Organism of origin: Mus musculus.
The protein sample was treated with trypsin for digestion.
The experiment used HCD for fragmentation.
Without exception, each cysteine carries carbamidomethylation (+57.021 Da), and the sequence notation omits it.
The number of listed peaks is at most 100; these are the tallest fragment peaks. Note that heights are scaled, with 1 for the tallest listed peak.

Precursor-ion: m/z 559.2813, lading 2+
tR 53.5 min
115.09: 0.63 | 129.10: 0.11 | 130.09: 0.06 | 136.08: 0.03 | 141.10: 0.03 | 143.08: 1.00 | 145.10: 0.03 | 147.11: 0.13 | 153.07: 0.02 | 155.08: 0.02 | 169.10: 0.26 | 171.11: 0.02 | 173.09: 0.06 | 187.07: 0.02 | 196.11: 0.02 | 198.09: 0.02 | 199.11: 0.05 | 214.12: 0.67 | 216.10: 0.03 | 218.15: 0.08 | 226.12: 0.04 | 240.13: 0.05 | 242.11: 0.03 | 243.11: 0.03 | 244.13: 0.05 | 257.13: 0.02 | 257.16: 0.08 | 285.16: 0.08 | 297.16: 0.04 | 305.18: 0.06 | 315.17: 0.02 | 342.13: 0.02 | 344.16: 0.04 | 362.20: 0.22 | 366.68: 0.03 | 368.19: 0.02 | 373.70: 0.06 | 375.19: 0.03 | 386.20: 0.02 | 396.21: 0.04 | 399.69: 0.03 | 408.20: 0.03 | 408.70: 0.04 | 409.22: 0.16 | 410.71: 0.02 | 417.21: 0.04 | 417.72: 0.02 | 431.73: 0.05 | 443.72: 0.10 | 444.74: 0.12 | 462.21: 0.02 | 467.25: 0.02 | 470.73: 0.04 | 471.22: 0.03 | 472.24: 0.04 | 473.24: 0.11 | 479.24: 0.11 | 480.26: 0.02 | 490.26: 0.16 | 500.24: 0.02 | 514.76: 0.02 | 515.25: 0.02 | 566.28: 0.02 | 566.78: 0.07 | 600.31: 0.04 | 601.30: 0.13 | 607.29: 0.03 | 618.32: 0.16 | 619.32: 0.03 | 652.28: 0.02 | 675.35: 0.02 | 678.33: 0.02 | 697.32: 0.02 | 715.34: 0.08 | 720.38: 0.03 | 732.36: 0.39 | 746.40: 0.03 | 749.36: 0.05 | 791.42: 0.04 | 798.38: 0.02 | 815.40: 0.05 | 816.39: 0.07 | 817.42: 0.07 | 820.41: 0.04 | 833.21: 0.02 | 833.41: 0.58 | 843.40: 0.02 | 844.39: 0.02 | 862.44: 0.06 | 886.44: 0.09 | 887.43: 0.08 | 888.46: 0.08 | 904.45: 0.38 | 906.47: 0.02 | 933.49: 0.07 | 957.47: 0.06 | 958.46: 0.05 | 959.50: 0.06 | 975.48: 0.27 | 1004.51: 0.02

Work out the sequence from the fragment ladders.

Charge 2+ and m/z 559.2813 put the neutral mass of the precursor at 1116.548 Da.

From a start of water plus a proton (19.018), the y ions read from the C-terminal end:
y1 147.11: +128.09 = K
y2 218.15: +71.04 = A
y3 305.18: +87.03 = S
y4 362.20: +57.02 = G
y5 490.26: +128.06 = Q
y6 618.32: +128.06 = Q
y7 732.36: +114.04 = N
y8 833.41: +101.05 = T
y9 904.45: +71.04 = A
y10 975.48: +71.03 = A
Last y ion to MH+: 142.08 = a gap consistent with A + A

b-ion series, N-terminus onward, starting at 1.007 (a proton):
b2 143.08: +142.07 = a gap consistent with A + A
b3 214.12: +71.04 = A
b4 285.16: +71.04 = A
b5 386.20: +101.04 = T
b6 500.24: +114.04 = N

Putting the steps together: <142.07>AATNQQGSAK. This is not a full sequence.

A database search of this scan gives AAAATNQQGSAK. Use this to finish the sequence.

142.07: AA, 142.074 by calculation
Whole peptide: calculated 1116.552 Da, measured 1116.548.

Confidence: 0.99
Assignments: 115.09 a2, 129.10 y1-H2O, 130.09 y1-NH3, 143.08 b2, 145.10 internal AT-CO, 147.11 y1, 155.08 internal AT-H2O, 173.09 internal AT, 196.11 b3-H2O, 198.09 internal TN-H2O, 214.12 b3, 216.10 internal TN, 218.15 y2, 226.12 internal AAT-H2O, 243.11 internal NQ, 244.13 internal AAT, 257.13 internal QQ, 257.16 a4, 285.16 b4, 305.18 y3, 344.16 internal TNQ, 362.20 y4, 366.68 y7 2+, 368.19 b5-H2O, 386.20 b5, 408.20 y8-H2O 2+, 408.70 y8-NH3 2+, 417.21 y8 2+, 443.72 y9-H2O 2+, 473.24 y5-NH3, 479.24 y10-H2O 2+, 490.26 y5, 500.24 b6, 514.76 y11-H2O 2+, 515.25 y11-NH3 2+, 600.31 y6-H2O, 601.30 y6-NH3, 618.32 y6, 715.34 y7-NH3, 732.36 y7, 815.40 y8-H2O, 816.39 y8-NH3, 833.41 y8, 886.44 y9-H2O, 887.43 y9-NH3, 904.45 y9, 957.47 y10-H2O, 958.46 y10-NH3, 975.48 y10